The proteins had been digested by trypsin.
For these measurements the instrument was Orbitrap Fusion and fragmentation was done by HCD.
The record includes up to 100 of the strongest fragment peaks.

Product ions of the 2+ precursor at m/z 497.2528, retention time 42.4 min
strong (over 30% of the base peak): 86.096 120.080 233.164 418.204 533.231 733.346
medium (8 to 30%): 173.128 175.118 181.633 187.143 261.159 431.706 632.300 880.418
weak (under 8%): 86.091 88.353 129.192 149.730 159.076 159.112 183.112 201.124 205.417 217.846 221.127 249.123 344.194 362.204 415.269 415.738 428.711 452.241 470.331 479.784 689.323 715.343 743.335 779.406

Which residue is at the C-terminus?
R = arginine.

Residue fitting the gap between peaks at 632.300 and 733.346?
gap=101.046; residue=threonine (T); residue mass=101.048

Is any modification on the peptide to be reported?
Nope.

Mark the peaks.
175.118 y(1); 418.204 y(4); 533.231 y(5); 632.300 y(6); 733.346 y(7); 880.418 y(8); 261.159 b(2); 362.204 b(3); 431.706 y(8)-H2O 2+; 344.194 b(3)-H2O; 233.164 a(2); 173.128 internal-TV-CO; 183.112 internal-TV-H2O; 201.124 internal-TV; 221.127 internal-FT-CO; 249.123 internal-FT; 86.096 imm L/I; 120.080 imm F

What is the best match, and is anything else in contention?
LFTVDGGER (prob. 99%)